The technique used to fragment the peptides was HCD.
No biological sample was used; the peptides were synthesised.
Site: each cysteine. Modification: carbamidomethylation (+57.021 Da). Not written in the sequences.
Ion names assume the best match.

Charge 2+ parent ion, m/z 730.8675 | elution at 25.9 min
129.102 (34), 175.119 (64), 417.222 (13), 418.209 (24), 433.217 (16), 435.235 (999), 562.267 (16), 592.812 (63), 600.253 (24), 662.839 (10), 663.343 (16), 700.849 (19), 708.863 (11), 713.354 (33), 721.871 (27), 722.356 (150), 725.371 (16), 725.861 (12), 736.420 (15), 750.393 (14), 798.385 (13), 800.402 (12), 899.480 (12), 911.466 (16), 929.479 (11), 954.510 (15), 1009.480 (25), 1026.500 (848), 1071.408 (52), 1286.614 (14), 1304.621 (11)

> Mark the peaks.
y1 +R (175.119) | y3 +PY (435.235) | y5 +LD (663.343) | y6 +H (800.402) | y7 +V (899.480) | y9^2+ +RE (592.812) | b3 +FER (433.217) | b4 +E (562.267) | b6 +VH (798.385) | b7 +L (911.466) | b8 +D (1026.500) | b10 +PY (1286.614) | y3-H2O (417.222) | y3-NH3 (418.209) | b8-NH3 (1009.480) | prec-H2O^2+ (721.871) | prec-NH3^2+ (722.356)

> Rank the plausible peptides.
FEREVHLDPYR - firm

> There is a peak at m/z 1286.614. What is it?
m/z 1286.614 is due to b10, that is, the first 10 residues (FEREVHLDPY), charge 1+.